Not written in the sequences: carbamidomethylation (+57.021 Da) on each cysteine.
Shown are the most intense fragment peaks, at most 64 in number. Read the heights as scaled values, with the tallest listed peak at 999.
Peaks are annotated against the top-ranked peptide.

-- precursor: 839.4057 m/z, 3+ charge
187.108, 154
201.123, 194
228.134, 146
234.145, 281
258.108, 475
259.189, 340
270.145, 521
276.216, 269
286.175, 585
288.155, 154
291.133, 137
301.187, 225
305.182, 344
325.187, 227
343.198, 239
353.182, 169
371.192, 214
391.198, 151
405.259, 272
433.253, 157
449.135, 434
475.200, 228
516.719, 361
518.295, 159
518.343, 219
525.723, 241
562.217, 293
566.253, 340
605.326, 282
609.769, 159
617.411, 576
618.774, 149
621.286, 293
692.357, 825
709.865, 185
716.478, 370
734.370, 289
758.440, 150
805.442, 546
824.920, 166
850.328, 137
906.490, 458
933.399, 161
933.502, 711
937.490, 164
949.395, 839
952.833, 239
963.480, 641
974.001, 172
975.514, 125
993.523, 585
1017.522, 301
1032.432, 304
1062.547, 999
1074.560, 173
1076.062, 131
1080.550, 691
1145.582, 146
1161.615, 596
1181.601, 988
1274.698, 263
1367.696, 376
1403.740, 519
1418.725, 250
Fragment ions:
234.145	y2
305.182	y3
518.295	y5
605.326	y6
692.357	y7
805.442	y8
906.490	y9
993.523	y10
1080.550	y11
1181.601	y12
1367.696	y14
449.135	b4
562.217	b5
850.328	b8
949.395	b9
288.155	y3-NH3
975.514	y10-H2O
1062.547	y11-H2O
1032.432	b10-H2O
187.108	internal-VS
201.123	internal-LS
286.175	internal-VSV
Ranked matches:
1. (+42.01)-M(+15.99)SGDLSSNVTVSVTSSTISSNVASK (0.99)
Formula: C101H174N28O44S
Calculated monoisotopic mass: 2515.1959 Da
Taxon: Homo sapiens
Precursor neutral mass: 2515.195 Da
Stretches of unproven order: M1-D4, S6-N8, T10-V11, S12-V13, N21-V22, S24-K25

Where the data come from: The sample was prepared from Homo sapiens. Sample details: strain: A549; material: cells; treatment: TNF-alpha; extract: FLAG-TNF receptor complex pull-down, in-gel digestion; method: SILAC labelling; fraction: 4. Cleavage enzyme: trypsin. Precursors were fragmented using HCD.